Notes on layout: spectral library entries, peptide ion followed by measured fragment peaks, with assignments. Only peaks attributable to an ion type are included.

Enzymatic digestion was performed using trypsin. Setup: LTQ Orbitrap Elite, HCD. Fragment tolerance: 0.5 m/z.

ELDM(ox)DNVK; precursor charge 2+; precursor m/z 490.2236
    [850.5, 82] [y7]
    [815.3, 99] [b7-H2O]
    [738.3, 305] [y6+i]
    [737.4, 991] [y6]
    [717.3, 87] [b6-NH3]
    [623.3, 82] [y5+i]
    [622.3, 387] [y5]
    [602.2, 109] [b5-H2O]
    [476.3, 162] [y4+i]
    [475.3, 574] [y4]
    [425.8, 243] [y7(2+)]
    [369.3, 410] [y6(2+)]
    [360.3, 319] [y3]
    [343.2, 129] [y3-NH3]
    [340.1, 226] [b3-H2O]
    [246.1, 285] [y2]
    [243.1, 107] [b2]
    [225.1, 334] [b2-H2O]
    [215.1, 1000] [a2]
    [147.1, 675] [y1]
    [129.1, 389] [y1-H2O]
How sure: 0.99

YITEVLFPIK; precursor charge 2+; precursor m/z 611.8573
    [1059.7, 59] [y9]
    [947.6, 421] [y8+i]
    [946.6, 912] [y8]
    [846.6, 46] [y7+i]
    [845.6, 132] [y7]
    [717.5, 57] [y6+i]
    [716.5, 162] [y6]
    [617.5, 164] [y5]
    [588.3, 32] [b5-H2O]
    [507.3, 37] [b4]
    [505.4, 52] [y4+i]
    [504.4, 209] [y4]
    [378.3, 63] [b3]
    [358.3, 72] [y3+i]
    [357.2, 670] [y3]
    [277.2, 216] [b2]
    [249.2, 1000] [a2]
    [147.1, 100] [y1]
    [129.1, 53] [y1-H2O]
How sure: 0.99